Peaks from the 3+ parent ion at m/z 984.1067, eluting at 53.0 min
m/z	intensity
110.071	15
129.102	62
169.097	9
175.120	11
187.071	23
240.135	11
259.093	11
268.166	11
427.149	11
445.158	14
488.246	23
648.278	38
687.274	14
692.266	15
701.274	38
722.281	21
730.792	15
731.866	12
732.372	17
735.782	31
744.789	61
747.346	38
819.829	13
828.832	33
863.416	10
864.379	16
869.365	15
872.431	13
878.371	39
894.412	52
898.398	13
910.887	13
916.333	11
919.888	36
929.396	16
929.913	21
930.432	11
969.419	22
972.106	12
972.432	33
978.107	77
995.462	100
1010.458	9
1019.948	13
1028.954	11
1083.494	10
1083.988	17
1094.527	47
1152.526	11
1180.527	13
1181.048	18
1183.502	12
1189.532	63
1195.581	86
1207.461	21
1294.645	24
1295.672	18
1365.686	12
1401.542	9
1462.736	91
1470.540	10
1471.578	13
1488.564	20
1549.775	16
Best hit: EEGEKPDFC[Carbamidomethyl]N[Deamidated]GHSPAVTVTFVC[Carbamidomethyl]PSER
Estimated confidence: confident, 98%
Lower-ranked matches: none found
Formula: C125H188N34O45S2; Theoretical neutral mass: 2949.2909 Da; Backbone bonds with an ion: 17 of 25; Protein: Cation-independent mannose-6-phosphate receptor (Igf2r, Q07113); Position in protein: 262-287; Organism: Mus musculus; Order not shown by the fragments: G3-E4, P6-D7, F8-N10, G11-H12, P23-E25
Labelled peaks: 110.071 immonium H | 169.097 int PA | 175.120 y1 | 187.071 int EG | 259.093 b2 | 268.166 int PAV | 427.149 b4-H2O | 445.158 b4 | 488.246 y4 | 648.278 y5 | 692.266 b12-H2O++ | 701.274 b12++ | 731.866 y13++ | 732.372 y13++ isotope | 735.782 b13-H2O++ | 744.789 b13++ | 747.346 y6 | 819.829 b15-H2O++ | 828.832 b15++ | 863.416 y16-H2O++ | 869.365 b16-H2O++ | 872.431 y16++ | 878.371 b16++ | 894.412 y7 | 919.888 b17-H2O++ | 969.419 b18-H2O++ | 978.107 p-H2O+++ | 995.462 y8 | 1019.948 b19-H2O++ | 1028.954 b19++ | 1083.494 y19++ | 1083.988 y19++ isotope | 1094.527 y9 | 1180.527 y21-H2O++ | 1189.532 y21++ | 1195.581 y10 | 1207.461 b10 | 1294.645 y11 | 1365.686 y12 | 1401.542 b12 | 1462.736 y13 | 1488.564 b13 | 1549.775 y14

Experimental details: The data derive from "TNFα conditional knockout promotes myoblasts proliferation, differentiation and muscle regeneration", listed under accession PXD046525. Species: Mus musculus. The study asks how loss of TNFα in muscle affects myoblast differentiation and which proteins in the TNFα pathway change. Primary myoblasts from floxed control and TNFα conditional knockout mice were differentiated for 2 days, and their nuclear and cytoplasmic proteins were profiled separately. Recorded for this sample: material: primary myoblasts; genotype: floxed control (Tnf flox); time: 2 days differentiation; extract: cytoplasmic protein fraction. Digestion: trypsin. Note that the data were acquired on Orbitrap Exploris 480 with HCD fragmentation.